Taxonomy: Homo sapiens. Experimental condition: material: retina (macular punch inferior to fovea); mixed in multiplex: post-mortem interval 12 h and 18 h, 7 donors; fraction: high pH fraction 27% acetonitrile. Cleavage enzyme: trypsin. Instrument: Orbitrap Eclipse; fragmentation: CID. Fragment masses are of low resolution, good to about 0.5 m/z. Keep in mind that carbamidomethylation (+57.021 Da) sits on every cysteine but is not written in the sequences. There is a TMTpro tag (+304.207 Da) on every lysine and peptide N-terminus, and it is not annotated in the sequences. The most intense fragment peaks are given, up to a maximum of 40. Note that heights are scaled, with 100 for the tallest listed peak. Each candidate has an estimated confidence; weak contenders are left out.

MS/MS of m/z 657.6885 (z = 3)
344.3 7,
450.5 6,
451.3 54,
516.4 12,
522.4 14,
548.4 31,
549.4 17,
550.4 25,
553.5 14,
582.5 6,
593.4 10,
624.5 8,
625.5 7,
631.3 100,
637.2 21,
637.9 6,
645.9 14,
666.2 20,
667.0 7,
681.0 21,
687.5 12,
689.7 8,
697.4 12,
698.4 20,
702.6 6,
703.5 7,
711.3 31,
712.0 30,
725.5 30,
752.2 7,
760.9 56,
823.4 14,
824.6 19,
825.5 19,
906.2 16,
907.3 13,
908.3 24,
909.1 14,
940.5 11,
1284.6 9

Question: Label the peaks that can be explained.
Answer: 760.9: b10^2; 451.3: y1; 711.3: b9^2; 550.4: y2; 637.2: y8^2; 698.4: b3; 687.5: y3; 516.4: y6^2; 940.5: b5; 1284.6: b8; 344.3: y3^2; 702.6: b9-H2O^2

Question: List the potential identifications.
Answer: MFDLETNEHVK [high]

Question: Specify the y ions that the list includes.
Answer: y1, y2, y3, y6 and y8.